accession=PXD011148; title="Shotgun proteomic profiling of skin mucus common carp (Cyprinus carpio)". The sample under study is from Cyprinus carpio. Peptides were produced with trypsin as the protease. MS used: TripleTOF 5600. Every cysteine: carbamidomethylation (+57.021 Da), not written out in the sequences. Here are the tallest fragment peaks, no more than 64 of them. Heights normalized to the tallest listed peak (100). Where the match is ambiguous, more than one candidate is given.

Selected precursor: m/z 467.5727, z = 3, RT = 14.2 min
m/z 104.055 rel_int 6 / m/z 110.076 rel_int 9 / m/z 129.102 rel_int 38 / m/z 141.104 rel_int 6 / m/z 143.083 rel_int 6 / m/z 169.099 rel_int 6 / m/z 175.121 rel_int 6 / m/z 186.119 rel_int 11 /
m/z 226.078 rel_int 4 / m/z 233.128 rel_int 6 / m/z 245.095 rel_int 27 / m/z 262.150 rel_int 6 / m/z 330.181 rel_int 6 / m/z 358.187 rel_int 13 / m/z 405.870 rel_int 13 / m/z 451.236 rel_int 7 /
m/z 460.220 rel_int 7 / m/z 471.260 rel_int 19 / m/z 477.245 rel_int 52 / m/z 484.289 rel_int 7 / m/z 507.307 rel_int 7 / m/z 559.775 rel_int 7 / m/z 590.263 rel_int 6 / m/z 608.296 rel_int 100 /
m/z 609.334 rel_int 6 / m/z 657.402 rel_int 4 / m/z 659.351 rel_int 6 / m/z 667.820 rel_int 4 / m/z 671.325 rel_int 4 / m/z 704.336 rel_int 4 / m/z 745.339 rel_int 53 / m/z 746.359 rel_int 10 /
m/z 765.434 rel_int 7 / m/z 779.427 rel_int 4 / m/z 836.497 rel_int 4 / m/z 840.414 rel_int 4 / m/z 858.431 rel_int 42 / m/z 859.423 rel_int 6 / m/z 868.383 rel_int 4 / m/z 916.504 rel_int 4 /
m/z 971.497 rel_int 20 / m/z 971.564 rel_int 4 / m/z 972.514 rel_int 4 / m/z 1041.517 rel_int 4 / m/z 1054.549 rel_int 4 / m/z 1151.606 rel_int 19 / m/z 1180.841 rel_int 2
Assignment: GKPM(ox)IIHMGGTSR (0.90)
Molecular formula: C58H101N19O17S2; Error: -7.2 ppm; Cleavages seen: 8 of 12; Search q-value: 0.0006; Residues the ladder does not order: G1-K2, H7-M8, G9-T11
Fragment assignments: {"imm. M": 104.055, "b2-17": 169.099, "y1": 175.121, "internal PM(ox)": 245.095, "y2": 262.150, "y11^3+": 405.870, "y5-17": 460.220, "internal PM(ox)II": 471.260, "y5": 477.245, "y10^2+": 559.775, "y6-18": 590.263, "y11^2+": 608.296, "y7": 745.339, "y8-18": 840.414, "y8": 858.431, "y9": 971.497, "y10-64": 1054.549}